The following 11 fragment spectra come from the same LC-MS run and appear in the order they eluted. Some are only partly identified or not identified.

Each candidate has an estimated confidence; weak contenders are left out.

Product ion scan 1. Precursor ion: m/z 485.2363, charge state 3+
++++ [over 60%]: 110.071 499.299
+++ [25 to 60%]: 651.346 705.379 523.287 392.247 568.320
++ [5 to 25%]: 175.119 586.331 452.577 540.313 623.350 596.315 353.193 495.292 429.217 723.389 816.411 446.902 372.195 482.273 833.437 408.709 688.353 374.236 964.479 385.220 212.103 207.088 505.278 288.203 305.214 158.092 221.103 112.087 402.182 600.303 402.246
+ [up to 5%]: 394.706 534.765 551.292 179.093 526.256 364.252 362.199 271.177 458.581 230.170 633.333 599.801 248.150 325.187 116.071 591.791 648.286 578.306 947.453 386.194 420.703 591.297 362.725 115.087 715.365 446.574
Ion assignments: y1 175.12, y2 288.20, y3 402.25, y4 499.30, y6²⁺ 402.18, b1 392.25, b2 523.29, b3 651.35, b4²⁺ 394.71, y1-NH3 158.09, y2-NH3 271.18, y3-NH3 385.22, y4-NH3 482.27, y5-H3PO4 568.32, y5-H2O 648.29, y6-H3PO4 705.38, y6-H3PO4²⁺ 353.19, y7-H3PO4 833.44, y8-H3PO4 964.48, b2-H2O 505.28, b3-H2O 633.33, b4-NH3²⁺ 386.19, b5-H3PO4²⁺ 429.22, b7-H3PO4²⁺ 534.77, a1 364.25, a2 495.29, a3 623.35, precursor-H3PO4³⁺ 452.58, int. PN 212.10, int. PNL 325.19, imm. H 110.07, imm. R-NH3 112.09, intact tag 305.21
Candidate peptides:
1) [TMTpro]-SMQHS[Phospho]PNLR (0.99)

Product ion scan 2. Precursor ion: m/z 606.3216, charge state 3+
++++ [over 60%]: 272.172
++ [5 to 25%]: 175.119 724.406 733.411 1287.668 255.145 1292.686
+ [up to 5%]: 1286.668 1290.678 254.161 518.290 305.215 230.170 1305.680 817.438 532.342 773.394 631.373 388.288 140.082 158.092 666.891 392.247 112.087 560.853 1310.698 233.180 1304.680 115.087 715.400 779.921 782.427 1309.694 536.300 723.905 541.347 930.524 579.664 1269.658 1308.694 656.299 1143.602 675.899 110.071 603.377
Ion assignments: y1 175.12, y2 272.17, y6 656.30, b1 392.25, b9²⁺ 773.39, y1-NH3 158.09, y2-H2O 254.16, y2-NH3 255.15, b3-H3PO4 518.29, b4-H3PO4 631.37, b5-H3PO4²⁺ 532.34, b6-H3PO4²⁺ 560.85, b8-H3PO4²⁺ 666.89, b9-H3PO4²⁺ 724.41, imm. R-NH3 112.09, intact tag 305.22
Candidate peptides:
1) [TMTpro]-SGS[Phospho]LK[TMTpro]GPDDPR (0.95)
2) [TMTpro]-S[Phospho]GSLK[TMTpro]GPDDPR (0.05)

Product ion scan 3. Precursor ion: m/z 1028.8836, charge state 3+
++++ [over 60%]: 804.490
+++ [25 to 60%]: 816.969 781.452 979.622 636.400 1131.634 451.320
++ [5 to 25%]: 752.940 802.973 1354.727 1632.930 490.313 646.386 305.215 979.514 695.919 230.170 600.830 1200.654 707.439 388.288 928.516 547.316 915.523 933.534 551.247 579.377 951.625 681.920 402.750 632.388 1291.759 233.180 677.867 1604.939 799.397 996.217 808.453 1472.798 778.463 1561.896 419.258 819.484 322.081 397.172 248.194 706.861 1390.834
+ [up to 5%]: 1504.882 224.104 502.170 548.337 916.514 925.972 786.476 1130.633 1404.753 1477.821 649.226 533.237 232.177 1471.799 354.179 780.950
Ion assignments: y1 451.32, y2 579.38, y3 636.40, y4 707.44, y5 804.49, y5²⁺ 402.75, y6 933.53, y8 1131.63, b1 419.26, b2 547.32, b3 979.62, b3²⁺ 490.31, b6 1291.76, b6²⁺ 646.39, b7 1390.83, b7²⁺ 695.92, b8 1504.88, b8²⁺ 752.94, b9 1561.90, b9²⁺ 781.45, b10 1632.93, b10²⁺ 816.97, y6-H2O 915.52, y6-NH3 916.51, y9-H3PO4 1200.65, y9-H3PO4²⁺ 600.83, y11-H3PO4 1354.73, y11-H3PO4²⁺ 677.87, b10-NH3²⁺ 808.45, b13-H3PO4²⁺ 928.52, a3 951.63, a10 1604.94, precursor-H3PO4³⁺ 996.22, int. PGS[Phospho] 322.08, int. PAGQ 354.18, int. PGS[Phospho]PTE 649.23, intact tag 305.22
Candidate peptides:
1) [TMTpro]-NQK[TMTpro]PSQVNGAPGS[Phospho]PTEPAGQK[TMTpro] (0.99)

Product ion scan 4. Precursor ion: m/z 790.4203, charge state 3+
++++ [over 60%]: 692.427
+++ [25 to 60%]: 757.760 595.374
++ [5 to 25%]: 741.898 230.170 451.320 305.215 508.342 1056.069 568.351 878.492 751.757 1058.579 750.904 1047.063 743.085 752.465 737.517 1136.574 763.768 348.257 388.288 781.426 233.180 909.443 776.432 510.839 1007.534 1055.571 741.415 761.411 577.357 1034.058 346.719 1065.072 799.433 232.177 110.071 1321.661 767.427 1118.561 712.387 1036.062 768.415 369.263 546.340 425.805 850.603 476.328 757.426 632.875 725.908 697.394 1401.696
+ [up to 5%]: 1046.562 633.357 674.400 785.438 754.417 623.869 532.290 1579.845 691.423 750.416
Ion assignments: y1 451.32, y2 508.34, y3 595.37, y4 692.43, y4²⁺ 346.72, y6 878.49, y7 1007.53, y8 1136.57, b1 737.52, b1²⁺ 369.26, b2 850.60, b2²⁺ 425.81, b3²⁺ 476.33, y8-H2O 1118.56, b4-H3PO4²⁺ 510.84, b5-H3PO4²⁺ 568.35, b6-H3PO4²⁺ 632.88, b7-H3PO4²⁺ 697.39, b8-H3PO4²⁺ 725.91, b9-H3PO4 1579.85, precursor-H3PO4³⁺ 757.76, intact tag 305.22
Candidate peptides:
1) [TMTpro]-K[TMTpro]LTS[Phospho]DEEGEPSGK[TMTpro] (0.98)

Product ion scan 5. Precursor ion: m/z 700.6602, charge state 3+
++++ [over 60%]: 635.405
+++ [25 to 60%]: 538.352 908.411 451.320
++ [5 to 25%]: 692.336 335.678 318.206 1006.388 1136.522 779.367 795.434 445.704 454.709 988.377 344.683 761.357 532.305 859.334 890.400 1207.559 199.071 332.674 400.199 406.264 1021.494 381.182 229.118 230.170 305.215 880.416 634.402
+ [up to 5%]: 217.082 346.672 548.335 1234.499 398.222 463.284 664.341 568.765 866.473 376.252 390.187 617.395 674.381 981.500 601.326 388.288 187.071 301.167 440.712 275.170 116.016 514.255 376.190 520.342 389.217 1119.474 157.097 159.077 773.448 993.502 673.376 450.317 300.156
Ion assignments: y1 451.32, y2 538.35, y3 635.41, y3²⁺ 318.21, y4 795.43, y4²⁺ 398.22, y5 866.47, y6 981.50, b1 406.26, b2 463.28, b6 1006.39, b7 1119.47, b8 1234.50, y2-H2O 520.34, y3-H2O 617.40, y4-H2O²⁺ 389.22, b3-H3PO4 532.31, b4-H3PO4 692.34, b5-H3PO4 779.37, b5-H2O 859.33, b6-H3PO4 908.41, b6-H2O 988.38, b7-H3PO4 1021.49, b8-H3PO4 1136.52, b9-H3PO4 1207.56, int. DA-CO 159.08, int. DA 187.07, int. SE-H2O 199.07, int. SE 217.08, int. LD 229.12, int. LDA 300.16, intact tag 305.22
Candidate peptides:
1) [TMTpro]-TGS[Phospho]C[Carbamidomethyl]SELDAC[Carbamidomethyl]PSK[TMTpro] (0.99)

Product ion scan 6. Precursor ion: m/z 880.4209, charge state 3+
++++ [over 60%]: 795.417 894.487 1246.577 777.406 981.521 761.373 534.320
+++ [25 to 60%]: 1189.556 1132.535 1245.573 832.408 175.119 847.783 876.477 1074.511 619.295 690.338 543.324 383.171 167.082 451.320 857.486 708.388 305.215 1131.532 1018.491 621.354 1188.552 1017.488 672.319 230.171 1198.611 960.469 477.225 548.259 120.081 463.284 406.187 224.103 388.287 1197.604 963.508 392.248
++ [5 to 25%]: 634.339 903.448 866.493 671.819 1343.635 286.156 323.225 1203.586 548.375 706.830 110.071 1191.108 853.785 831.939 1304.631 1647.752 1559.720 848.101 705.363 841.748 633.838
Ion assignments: y1 175.12, y5 543.32, y8 857.49, y10 1132.54, y11 1203.59, y12 1304.63, b18²⁺ 1189.56, intact tag 305.22
Candidate peptides:
1) [TMTpro]-TRSY[Phospho]DNLTTAC[Carbamidomethyl]DNTVPLASR (0.55)
2) [TMTpro]-TRSYDNLT[Phospho]TAC[Carbamidomethyl]DNTVPLASR (0.25)
3) [TMTpro]-TRS[Phospho]YDNLTTAC[Carbamidomethyl]DNTVPLASR (0.05)

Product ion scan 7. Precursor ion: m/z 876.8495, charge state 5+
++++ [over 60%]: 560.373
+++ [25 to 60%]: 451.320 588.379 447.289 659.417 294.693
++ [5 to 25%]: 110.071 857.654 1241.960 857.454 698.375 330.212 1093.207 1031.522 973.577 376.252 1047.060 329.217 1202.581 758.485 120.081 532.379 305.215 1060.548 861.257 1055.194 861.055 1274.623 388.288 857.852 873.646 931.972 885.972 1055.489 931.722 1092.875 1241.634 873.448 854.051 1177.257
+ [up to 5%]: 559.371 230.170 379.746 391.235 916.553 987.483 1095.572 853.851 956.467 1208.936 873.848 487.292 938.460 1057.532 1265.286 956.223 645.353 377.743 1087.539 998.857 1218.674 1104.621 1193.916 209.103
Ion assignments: y1 451.32, y2 588.38, y2²⁺ 294.69, y3 659.42, y3²⁺ 330.21, y4 758.49, y4²⁺ 379.75, y6 916.55, y7 973.58, y7²⁺ 487.29, y8 1104.62, y10²⁺ 645.35, y19²⁺ 1095.57, b1 376.25, b2 447.29, b3 560.37, b13²⁺ 885.97, b27³⁺ 1092.88, b16-NH3²⁺ 1087.54, a3 532.38, precursor-NH3⁵⁺ 873.45, int. AH 209.10, int. PPPV 391.24, imm. H 110.07, imm. F 120.08, intact tag 305.22, precursor-NH3⁵⁺ isotope 873.65, precursor-NH3⁵⁺ 2nd isotope 873.85, b27³⁺ isotope 1093.21
Candidate peptides:
1) [TMTpro]-AAIPPPVYEEQDRPRS[Phospho]PTGPSNSFLANMGGTVAHK[TMTpro] (0.75)
2) [TMTpro]-AAIPPPVYEEQDRPRSPTGPSNS[Phospho]FLANMGGTVAHK[TMTpro] (0.05)
3) [TMTpro]-AAIPPPVYEEQDRPRSPTGPS[Phospho]NSFLANMGGTVAHK[TMTpro] (0.05)

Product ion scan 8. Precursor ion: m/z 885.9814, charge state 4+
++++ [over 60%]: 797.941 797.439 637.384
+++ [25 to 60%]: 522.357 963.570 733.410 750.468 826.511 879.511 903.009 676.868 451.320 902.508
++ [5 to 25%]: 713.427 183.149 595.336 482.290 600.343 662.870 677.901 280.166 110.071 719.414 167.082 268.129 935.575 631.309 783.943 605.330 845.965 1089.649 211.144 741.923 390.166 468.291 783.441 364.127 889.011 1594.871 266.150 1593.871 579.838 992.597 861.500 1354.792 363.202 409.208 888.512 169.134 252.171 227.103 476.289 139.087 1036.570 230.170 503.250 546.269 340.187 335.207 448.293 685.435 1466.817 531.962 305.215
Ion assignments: y1 451.32, y2 522.36, y3 637.38, y4 750.47, y5 879.51, y6 992.60, y7 1089.65, b3 600.34, b4 713.43, b5 826.51, b6 963.57, b6²⁺ 482.29, b8²⁺ 595.34, b9²⁺ 676.87, b10²⁺ 733.41, b11 1593.87, b11²⁺ 797.44, b11³⁺ 531.96, b12²⁺ 845.97, b13²⁺ 902.51, y8-H3PO4²⁺ 579.84, y10-H3PO4 1354.79, y10-H3PO4²⁺ 677.90, b16-NH3²⁺ 1036.57, a4 685.44, a6 935.58, int. PL-CO 183.15, int. PL 211.14, int. PE 227.10, int. PIE 340.19, int. PVS[Phospho] 364.13, int. PEY 390.17, int. PEYL 503.25, int. PEYLQ 631.31, imm. H 110.07, intact tag 305.22, b11²⁺ isotope 797.94, b13²⁺ isotope 903.01, b11 isotope 1594.87
Candidate peptides:
1) [TMTpro]-TGHILHPEYLQPLPSTPVS[Phospho]PIELDAK[TMTpro] (0.98)

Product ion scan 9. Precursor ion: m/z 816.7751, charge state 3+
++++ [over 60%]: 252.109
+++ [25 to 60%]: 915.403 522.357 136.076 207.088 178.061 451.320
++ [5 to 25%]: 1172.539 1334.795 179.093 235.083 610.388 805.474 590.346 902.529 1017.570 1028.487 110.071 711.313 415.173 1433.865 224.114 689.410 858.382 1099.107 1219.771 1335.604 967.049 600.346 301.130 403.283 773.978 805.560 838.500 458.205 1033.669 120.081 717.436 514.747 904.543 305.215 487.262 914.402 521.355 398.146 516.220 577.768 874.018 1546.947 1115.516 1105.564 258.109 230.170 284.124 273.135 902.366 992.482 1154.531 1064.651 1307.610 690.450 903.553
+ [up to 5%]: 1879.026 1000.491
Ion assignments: y1 451.32, y10 1433.87, y10²⁺ 717.44, y11 1546.95, y11²⁺ 773.98, intact tag 305.22
Candidate peptides:
1) [TMTpro]-DS[Phospho]DLSLGVTINVWGRK[TMTpro] (0.60)
2) [TMTpro]-DSDLS[Phospho]LGVTINVWGRK[TMTpro] (0.30)

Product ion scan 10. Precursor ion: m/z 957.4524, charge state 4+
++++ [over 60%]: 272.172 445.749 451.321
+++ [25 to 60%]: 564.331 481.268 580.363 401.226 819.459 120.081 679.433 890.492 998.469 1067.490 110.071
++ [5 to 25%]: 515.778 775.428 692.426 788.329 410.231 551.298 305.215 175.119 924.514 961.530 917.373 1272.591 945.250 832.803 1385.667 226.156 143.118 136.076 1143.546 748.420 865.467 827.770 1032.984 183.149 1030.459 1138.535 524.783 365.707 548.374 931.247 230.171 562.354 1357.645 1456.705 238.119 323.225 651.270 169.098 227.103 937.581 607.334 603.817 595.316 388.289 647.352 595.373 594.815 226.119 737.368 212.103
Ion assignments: y1 175.12, y5 651.27, y6 788.33, y7 917.37, y8 1030.46, y9 1143.55, y10 1272.59, y11 1385.67, y12 1456.71, y19²⁺ 998.47, b3 564.33, b5 748.42, b6 819.46, b7 890.49, b8 961.53, y20-H3PO4²⁺ 1032.98, int. PAG 226.12, imm. H 110.07, intact tag 305.22
Candidate peptides:
1) [TMTpro]-STAPSAAASASASAAASS[Phospho]PAGGGAEALELLEHC[Carbamidomethyl]GVC[Carbamidomethyl]R (0.65)
2) [TMTpro]-STAPSAAAS[Phospho]ASASAAASSPAGGGAEALELLEHC[Carbamidomethyl]GVC[Carbamidomethyl]R (0.10)
3) [TMTpro]-STAPSAAASAS[Phospho]ASAAASSPAGGGAEALELLEHC[Carbamidomethyl]GVC[Carbamidomethyl]R (0.05)

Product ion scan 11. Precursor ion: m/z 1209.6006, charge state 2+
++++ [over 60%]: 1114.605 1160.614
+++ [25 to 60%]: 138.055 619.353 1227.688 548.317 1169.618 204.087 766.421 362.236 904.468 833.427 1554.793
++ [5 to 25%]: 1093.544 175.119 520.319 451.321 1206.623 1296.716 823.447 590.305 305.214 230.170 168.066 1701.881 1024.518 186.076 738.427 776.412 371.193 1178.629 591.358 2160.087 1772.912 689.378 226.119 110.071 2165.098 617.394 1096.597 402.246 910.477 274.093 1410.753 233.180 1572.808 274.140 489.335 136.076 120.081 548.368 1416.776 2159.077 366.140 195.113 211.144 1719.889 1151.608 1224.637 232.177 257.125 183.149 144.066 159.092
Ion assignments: y1 175.12, y4 402.25, y6 590.31, y7 689.38, y8 776.41, y9 833.43, y10 904.47, y12 1114.61, y13 1227.69, b1 362.24, b2 548.32, b3 619.35, b4 766.42, b5 823.45, b6 910.48, b7 1024.52, y12-H2O 1096.60, y14-H3PO4 1296.72, y15-H3PO4 1410.75, y18-H3PO4 1701.88, y19-H3PO4 1772.91, b8-H3PO4 1093.54, b9-H3PO4 1206.62, a2 520.32, a3 591.36, a4 738.43, precursor-H3PO4²⁺ 1160.61, int. LP-CO 183.15, int. LP 211.14, imm. F 120.08, imm. W 159.09, intact tag 305.21
Candidate peptides:
1) [TMTpro]-GWAFGSNS[Phospho]LPIAGSVGMGVAR (0.99)

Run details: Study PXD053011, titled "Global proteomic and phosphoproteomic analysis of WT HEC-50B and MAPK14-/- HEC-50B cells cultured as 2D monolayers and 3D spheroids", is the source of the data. The sample material stems from Homo sapiens. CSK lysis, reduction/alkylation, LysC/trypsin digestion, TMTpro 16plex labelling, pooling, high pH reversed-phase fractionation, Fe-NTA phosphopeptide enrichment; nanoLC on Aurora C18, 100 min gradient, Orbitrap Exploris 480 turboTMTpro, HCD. The digesting enzyme was trypsin. The fragmentation method was HCD, and the measurements were made on Orbitrap Exploris 480.